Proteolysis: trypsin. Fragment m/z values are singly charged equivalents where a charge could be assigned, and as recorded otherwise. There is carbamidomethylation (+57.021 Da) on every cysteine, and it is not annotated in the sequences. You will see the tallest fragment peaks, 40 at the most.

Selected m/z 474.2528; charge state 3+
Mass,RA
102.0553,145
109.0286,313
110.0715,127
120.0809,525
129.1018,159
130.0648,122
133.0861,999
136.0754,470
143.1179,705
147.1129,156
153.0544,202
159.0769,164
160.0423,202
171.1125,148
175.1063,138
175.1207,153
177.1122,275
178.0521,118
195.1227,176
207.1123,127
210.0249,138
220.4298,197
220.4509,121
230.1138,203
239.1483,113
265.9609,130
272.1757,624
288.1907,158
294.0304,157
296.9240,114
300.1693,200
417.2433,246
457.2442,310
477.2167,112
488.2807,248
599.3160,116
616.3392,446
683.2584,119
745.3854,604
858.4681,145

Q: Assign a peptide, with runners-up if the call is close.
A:
#1 GLSAAYIEQALER (confidence 0.99)

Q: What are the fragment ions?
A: [(143.1179, "a2"), (745.3854, "y6"), (136.0754, "imm(Y)"), (616.3392, "y5"), (488.2807, "y4"), (417.2433, "y3"), (230.1138, "int SAA"), (175.1207, "y1"), (171.1125, "b2"), (858.4681, "y7"), (102.0553, "imm(E)"), (599.3160, "y5-17")]

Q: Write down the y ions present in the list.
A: y1, y3, y4, y5, y6 and y7.